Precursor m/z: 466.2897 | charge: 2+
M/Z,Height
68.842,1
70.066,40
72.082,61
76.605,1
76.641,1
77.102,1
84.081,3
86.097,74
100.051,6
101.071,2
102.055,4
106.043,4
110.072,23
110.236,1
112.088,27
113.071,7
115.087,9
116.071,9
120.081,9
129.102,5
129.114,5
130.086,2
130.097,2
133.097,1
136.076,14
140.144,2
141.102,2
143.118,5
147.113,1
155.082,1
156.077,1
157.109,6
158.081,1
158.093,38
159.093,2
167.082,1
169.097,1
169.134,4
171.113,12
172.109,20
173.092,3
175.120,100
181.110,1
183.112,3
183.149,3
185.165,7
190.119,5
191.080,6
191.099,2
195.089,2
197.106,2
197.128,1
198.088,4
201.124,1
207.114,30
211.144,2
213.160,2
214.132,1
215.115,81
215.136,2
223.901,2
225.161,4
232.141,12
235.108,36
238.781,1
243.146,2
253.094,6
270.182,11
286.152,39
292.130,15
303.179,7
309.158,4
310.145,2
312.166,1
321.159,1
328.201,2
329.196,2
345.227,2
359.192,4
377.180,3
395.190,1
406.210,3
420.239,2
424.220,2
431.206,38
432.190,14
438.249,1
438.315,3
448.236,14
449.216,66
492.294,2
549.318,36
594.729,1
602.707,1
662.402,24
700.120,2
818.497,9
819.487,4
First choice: LGVIGFGLR (confidence 0.99)
PTMs: none | Calculated monoisotopic mass: 930.5651 Da | Intensity explained: 40% | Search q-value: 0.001 | Protein match: Oxidoreductase YteT (yteT, A0ABY3YW95) | Position in protein: 7-15 | Protein's organism: Streptomyces rimosus
Fragment annotation: 72.082 is imm(V) | 86.097 is imm(L/I) | 112.088 is imm(R-NH3) | 120.081 is imm(F) | 129.114 is imm(R) | 143.118 is a2 | 157.109 is y1-H2O | 158.093 is y1-NH3 | 171.113 is b2 | 175.120 is y1 | 270.182 is b3 | 328.201 is y3-NH3 | 345.227 is y3 | 492.294 is y4 | 549.318 is y5 | 662.402 is y6 | 818.497 is y8

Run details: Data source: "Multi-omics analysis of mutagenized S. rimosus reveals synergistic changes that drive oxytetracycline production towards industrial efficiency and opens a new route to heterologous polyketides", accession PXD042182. In terms of species, the sample is from Streptomyces rimosus subsp. rimosus. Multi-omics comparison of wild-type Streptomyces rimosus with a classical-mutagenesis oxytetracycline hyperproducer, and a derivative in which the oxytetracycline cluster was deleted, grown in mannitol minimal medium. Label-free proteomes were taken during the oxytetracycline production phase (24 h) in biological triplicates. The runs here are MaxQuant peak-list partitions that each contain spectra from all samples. The sample: material: cells. Protease for the digest: trypsin. Instrument for these spectra: Q Exactive HF. The software merged each recognised isotope cluster into one peak at charge 1.